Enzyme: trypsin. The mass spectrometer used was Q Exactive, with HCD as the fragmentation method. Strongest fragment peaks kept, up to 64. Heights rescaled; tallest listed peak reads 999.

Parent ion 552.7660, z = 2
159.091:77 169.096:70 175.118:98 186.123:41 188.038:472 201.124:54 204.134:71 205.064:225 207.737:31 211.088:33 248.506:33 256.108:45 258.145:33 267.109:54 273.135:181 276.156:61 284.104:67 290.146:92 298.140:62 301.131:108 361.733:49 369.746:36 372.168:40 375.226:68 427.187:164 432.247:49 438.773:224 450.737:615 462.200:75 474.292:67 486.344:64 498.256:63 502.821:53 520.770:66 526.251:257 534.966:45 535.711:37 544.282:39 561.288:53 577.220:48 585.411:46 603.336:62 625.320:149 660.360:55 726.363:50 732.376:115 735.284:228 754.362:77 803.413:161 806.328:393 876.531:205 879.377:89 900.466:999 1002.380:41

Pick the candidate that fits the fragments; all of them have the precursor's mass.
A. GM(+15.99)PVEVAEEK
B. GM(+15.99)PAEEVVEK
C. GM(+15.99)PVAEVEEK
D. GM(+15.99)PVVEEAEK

Option: B; peptide: GM(+15.99)PAEEVVEK. Count the b and y ions that match: 5 for A, 9 for B, 5 for C and 5 for D.

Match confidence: 99%
Peak assignments: y2 (276.156); y3 (375.226); y4 (474.292); y5 (603.336); y6 (732.376); y7 (803.413); y8 (900.466); y8^2+ (450.737); b2 (205.064); y2-H2O (258.145); b3-H2O (284.104); prec-CH4SO^2+ (520.770); internal-PAE (298.140); internal-PAEEV (526.251); internal-PAEEVV (625.320)